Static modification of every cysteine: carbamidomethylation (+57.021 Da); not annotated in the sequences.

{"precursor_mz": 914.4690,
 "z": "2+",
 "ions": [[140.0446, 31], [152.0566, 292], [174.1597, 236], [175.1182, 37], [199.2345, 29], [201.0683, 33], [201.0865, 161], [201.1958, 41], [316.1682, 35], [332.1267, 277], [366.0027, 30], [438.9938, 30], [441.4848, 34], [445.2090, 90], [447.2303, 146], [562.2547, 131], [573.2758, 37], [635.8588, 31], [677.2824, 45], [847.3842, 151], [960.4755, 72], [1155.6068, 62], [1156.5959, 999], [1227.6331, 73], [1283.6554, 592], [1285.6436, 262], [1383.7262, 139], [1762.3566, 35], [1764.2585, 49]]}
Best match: EAMLVGAPVIGLN(+0.98)DSGGAR
Estimated confidence: secure, 99%
Calculated monoisotopic mass: 1826.9196 Da
Precursor mass error: +2.1 ppm
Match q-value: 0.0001
Species: Caenorhabditis elegans
Measured neutral mass: 1826.923 Da
Stretches of unproven order: E1-A2, V5-G6, P8-V9, G11-L12, S15-A18
Peaks accounted for: y1 175.1182 | b2 201.0865 | AML internal 316.1682 | b3 332.1267 | b4 445.2090 | y5 447.2303 | y6 562.2547 | y7 677.2824 | y9 847.3842 | y10 960.4755 | y12 1156.5959 | y13 1227.6331 | y15 1383.7262

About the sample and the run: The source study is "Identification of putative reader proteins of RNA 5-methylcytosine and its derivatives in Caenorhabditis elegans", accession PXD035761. Source organism: Caenorhabditis elegans. Experimental condition: material: whole worm lysate, RNA bait pulldown; time: gravid adult; medium: NGM plates with E. coli HB101. The enzyme used for digestion was trypsin. Measured on Q Exactive. Peaks come from MaxQuant's processed lists, in which most multiply charged fragments are given as 1+.